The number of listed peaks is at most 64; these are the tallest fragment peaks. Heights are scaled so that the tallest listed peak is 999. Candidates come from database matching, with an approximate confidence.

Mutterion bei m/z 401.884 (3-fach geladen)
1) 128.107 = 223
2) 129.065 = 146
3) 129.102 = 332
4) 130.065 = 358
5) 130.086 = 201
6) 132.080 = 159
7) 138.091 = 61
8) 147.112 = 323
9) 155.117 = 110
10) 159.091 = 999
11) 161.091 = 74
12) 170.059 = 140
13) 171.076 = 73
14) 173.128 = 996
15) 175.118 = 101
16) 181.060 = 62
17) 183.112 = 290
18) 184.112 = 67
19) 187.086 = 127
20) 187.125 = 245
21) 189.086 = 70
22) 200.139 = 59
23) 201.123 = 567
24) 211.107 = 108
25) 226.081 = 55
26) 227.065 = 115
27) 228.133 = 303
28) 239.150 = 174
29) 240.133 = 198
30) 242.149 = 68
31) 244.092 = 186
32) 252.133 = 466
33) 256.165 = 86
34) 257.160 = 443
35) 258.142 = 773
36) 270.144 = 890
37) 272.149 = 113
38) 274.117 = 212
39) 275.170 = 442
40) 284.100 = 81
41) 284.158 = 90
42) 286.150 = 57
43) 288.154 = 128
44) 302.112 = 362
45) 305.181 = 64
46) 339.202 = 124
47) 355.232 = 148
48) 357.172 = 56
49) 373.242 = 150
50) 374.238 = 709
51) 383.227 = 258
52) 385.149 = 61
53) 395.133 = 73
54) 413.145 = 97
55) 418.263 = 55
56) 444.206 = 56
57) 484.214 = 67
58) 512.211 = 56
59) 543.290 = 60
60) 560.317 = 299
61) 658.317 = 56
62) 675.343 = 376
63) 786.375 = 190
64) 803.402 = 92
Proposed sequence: VTSIQDWVQK (firm, 99%)
Modified residues: none; Molecular formula: C54H86N14O17; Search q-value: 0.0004; Protein: Haptoglobin (HP, P00738); Protein positions: 392-401; Taxon: Homo sapiens; Observed mass: 1202.630 Da
Marked peaks: 147.112 -> y1 +K, 275.170 -> y2 +Q, 138.091 -> y2(2+), 374.238 -> y3 +V, 560.317 -> y4 +W, 675.343 -> y5 +D, 803.402 -> y6 +Q, 201.123 -> b2 +VT, 288.154 -> b3 +S, 129.102 -> y1-H2O, 130.086 -> y1-NH3, 257.160 -> y2-H2O, 258.142 -> y2-NH3, 543.290 -> y4-NH3, 272.149 -> y4-NH3(2+), 658.317 -> y5-NH3, 786.375 -> y6-NH3, 183.112 -> b2-H2O, 270.144 -> b3-H2O, 383.227 -> b4-H2O, 173.128 -> a2, 161.091 -> internal TS-CO, 171.076 -> internal TS-H2O, 189.086 -> internal TS, 200.139 -> internal VQ-CO, 228.133 -> internal VQ, 242.149 -> internal IQ, 244.092 -> internal QD, 274.117 -> internal DW-CO, 302.112 -> internal DW, 444.206 -> internal SIQD, 159.091 -> imm(W)

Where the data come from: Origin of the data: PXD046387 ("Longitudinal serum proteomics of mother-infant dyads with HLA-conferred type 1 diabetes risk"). The sample material stems from Homo sapiens. Conditions of this sample: material: serum; clinical group: HLA-conferred type 1 diabetes risk; time: time of delivery. Digest: trypsin. The peptide ions were fragmented by HCD; the mass spectrometer was Q Exactive HF.